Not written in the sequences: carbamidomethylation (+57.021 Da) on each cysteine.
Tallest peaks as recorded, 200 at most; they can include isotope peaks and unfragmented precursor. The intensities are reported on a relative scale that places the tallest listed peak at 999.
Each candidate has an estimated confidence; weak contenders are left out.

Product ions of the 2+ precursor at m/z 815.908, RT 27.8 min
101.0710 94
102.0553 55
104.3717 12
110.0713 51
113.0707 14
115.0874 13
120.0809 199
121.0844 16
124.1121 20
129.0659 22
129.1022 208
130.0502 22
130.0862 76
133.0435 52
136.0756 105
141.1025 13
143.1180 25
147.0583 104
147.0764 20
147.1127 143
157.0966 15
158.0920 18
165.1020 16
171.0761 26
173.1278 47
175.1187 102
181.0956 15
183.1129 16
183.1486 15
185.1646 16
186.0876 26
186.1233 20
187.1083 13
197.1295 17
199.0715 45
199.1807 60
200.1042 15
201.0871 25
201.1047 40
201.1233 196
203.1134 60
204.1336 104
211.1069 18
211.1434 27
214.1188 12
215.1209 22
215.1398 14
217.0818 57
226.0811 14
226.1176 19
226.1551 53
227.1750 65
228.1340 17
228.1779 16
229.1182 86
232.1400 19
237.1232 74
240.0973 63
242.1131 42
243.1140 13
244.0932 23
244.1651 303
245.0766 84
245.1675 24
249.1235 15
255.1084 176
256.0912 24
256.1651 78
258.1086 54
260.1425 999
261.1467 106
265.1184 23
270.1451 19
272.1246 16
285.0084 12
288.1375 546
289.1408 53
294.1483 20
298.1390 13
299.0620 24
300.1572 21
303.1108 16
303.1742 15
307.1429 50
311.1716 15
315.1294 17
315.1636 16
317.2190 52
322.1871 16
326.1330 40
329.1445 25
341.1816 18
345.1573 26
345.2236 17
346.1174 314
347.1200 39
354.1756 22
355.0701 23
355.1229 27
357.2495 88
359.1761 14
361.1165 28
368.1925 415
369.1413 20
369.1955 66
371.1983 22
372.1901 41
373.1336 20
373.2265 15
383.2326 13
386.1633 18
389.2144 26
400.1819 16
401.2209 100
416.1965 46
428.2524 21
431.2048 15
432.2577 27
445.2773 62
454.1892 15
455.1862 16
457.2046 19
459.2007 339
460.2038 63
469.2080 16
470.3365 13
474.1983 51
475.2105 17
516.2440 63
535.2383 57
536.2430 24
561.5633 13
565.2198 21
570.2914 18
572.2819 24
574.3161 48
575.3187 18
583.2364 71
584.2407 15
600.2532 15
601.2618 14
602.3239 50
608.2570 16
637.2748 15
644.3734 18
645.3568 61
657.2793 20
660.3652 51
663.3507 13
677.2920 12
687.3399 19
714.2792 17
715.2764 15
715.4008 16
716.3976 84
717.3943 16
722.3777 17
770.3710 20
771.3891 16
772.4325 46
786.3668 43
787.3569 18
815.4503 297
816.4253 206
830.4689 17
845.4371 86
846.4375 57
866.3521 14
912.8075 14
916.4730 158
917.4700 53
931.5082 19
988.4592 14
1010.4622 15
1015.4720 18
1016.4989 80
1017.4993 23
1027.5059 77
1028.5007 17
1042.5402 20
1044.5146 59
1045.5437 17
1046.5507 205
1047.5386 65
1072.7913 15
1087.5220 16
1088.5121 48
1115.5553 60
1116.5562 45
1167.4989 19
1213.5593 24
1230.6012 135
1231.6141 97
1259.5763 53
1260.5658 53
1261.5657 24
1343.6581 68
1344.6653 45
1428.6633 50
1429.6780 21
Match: [Carbamyl]-MLIDAQAEAAEQLGK [confident, 99%]
Modifications: carbamylation on the N-terminus
Molecular formula: C68H115N19O25S
Calculated mass: 1629.8032 Da
Intensity explained: 38%
Bonds covered: 13 of 14
What each peak is: a2 (260.1425), b2 (288.1375), y1-H2O (129.1022), y9 (916.4730), y1 (147.1127), y12 (1230.6012), a2 M+1 (261.1467), y2 (204.1336), a1 (147.0583), b3 (401.2209), y12 M+1 (1231.6141), Q immonium (101.0710), y8 (845.4371), y7 (716.3976), y10-NH3 (1027.5059), y1-NH3 (130.0862), y13 (1343.6581), b4 (516.2440), y4 (445.2773), y6 (645.3568), y11 (1115.5553), y10 (1044.5146), y8 M+1 (846.4375), E immonium (102.0553), y9 M+1 (917.4700), b2 M+1 (289.1408), y3 (317.2190), y5 (574.3161), y11 M+1 (1116.5562), y13 M+1 (1344.6653), b7 (786.3668), internal-QAE (329.1445), y12-NH3 (1213.5593), y4-NH3 (428.2524), internal-IDA (300.1572), y2-H2O (186.1233), y5 M+1 (575.3187), internal-DAQ (315.1294), y10-NH3 M+1 (1028.5007), internal-AEA (272.1246), internal-AQAE (400.1819), y7 M+1 (717.3943), a3 (373.2265), y2-NH3 (187.1083)

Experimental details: Sample origin: Homo sapiens. Recorded for this sample: run type: fraction series; material: post-mortem brain tissue; clinical group: dementia; fraction: ERLIC fraction 13. Digestion was done with trypsin. Fragmentation by HCD.